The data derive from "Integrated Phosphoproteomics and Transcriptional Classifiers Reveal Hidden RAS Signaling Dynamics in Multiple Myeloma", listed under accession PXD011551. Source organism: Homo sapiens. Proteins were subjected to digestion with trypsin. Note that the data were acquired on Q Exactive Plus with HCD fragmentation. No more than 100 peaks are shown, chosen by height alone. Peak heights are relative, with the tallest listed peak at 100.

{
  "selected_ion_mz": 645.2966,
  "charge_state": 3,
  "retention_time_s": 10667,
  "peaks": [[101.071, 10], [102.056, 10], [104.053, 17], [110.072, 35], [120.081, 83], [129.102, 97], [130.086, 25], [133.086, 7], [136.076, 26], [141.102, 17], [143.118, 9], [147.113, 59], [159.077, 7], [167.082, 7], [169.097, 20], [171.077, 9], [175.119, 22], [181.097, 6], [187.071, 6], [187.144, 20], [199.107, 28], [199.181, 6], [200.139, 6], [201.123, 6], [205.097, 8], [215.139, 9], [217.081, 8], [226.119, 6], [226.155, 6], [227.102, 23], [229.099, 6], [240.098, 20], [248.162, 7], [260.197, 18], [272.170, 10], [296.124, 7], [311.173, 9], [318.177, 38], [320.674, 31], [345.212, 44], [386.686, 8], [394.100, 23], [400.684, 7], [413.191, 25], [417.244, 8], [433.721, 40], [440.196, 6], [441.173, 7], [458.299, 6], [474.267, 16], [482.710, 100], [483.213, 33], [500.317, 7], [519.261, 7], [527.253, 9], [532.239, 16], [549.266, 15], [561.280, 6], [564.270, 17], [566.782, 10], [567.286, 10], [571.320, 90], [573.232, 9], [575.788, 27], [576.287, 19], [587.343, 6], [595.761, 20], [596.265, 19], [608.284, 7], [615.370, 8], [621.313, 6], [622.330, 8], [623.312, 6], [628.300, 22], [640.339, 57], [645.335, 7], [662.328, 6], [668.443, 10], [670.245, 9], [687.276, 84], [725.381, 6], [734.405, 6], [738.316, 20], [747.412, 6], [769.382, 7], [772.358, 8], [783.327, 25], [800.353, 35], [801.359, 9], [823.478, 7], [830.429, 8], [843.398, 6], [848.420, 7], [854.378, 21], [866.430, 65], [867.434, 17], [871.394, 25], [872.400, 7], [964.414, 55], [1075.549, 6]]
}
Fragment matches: 147.11 (y1+), 318.18 (y4+), 417.24 (y5+), 474.27 (y6+), 571.32 (y7+), 738.32 (y8+), 964.41 (y10+), 482.71 (y10++), 532.24 (y11++), 573.23 (b5+), 687.28 (b6+), 800.35 (b7+), 871.39 (b8+), 129.10 (y1-H2O+), 130.09 (y1-NH3+), 640.34 (y8-H3PO4+), 320.67 (y8-H3PO4++), 769.38 (y9-H3PO4+), 866.43 (y10-H3PO4+), 433.72 (y10-H3PO4++), 440.20 (b4-H2O+), 670.25 (b6-NH3+), 783.33 (b7-NH3+), 854.38 (b8-NH3+), 843.40 (a8+), 199.11 (PE-CO internal), 201.12 (SL internal), 227.10 (PE internal), 311.17 (PGVG internal), 394.10 (PES(ph) internal), 102.06 (imm E), 483.21 (y10++ iso1), 801.36 (b7+ iso1), 867.43 (y10-H3PO4+ iso1), 872.40 (b8+ iso1)
Peptide call: C(cam)PSLDNLAVPES(ph)PGVGGGK
Confidence: 99%
PTMs: carbamidomethylation on C1 and phosphorylation on S12; Calculated monoisotopic mass: 1932.8652 Da; Backbone bonds with an ion: 11 of 18; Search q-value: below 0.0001; Species: Homo sapiens